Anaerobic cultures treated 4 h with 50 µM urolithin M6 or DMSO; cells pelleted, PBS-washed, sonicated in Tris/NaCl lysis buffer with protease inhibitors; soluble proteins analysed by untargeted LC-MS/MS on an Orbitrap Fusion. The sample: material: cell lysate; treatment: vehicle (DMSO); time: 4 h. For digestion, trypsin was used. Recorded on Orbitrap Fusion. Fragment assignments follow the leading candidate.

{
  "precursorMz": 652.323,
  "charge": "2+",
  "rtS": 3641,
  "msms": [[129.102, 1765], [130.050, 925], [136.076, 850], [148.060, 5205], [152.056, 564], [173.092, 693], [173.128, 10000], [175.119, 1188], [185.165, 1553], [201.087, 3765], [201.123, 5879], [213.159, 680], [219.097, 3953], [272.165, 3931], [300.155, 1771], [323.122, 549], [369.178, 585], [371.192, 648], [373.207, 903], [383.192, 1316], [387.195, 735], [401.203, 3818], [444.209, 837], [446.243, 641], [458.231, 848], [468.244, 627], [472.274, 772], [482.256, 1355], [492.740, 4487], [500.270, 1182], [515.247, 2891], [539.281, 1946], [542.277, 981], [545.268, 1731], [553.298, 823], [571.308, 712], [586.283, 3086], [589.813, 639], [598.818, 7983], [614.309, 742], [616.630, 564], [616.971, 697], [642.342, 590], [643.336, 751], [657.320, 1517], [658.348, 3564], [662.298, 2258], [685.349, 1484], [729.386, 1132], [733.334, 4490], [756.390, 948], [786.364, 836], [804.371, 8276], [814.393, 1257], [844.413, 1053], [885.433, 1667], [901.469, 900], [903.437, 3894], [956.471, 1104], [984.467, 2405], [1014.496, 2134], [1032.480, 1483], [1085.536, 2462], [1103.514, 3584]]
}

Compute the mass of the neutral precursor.
1302.631 Da, i.e. (m/z − 1.00728) × 2.

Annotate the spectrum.
148.06 is y(1)+, 219.10 is y(2)+, 662.30 is y(6)+, 733.33 is y(7)+, 804.37 is y(8)+, 903.44 is y(9)+, 1032.48 is y(10)+, 1103.51 is y(11)+, 201.12 is b(2)+, 401.20 is b(4)+, 500.27 is b(5)+, 571.31 is b(6)+, 642.34 is b(7)+, 1085.54 is b(11)+, 130.05 is y(1)-H2O+, 201.09 is y(2)-H2O+, 786.36 is y(8)-H2O+, 885.43 is y(9)-H2O+, 383.19 is b(4)-H2O+, 482.26 is b(5)-H2O+, 553.30 is b(6)-H2O+, 173.13 is a(2)+, 373.21 is a(4)+, 472.27 is a(5)+, 300.16 is int(AEV), 371.19 is int(AEVA), 444.21 is int(AKDE)

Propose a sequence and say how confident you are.
SIAEVAAKDEAAE - very strong

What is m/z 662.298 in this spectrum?
mz=662.298; ion=y(6)+; description=the last 6 residues (KDEAAE), charge 1+

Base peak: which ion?
m/z 173.128 is identified as a(2)+, representing the first 2 residues (SI), charge 1+, minus CO.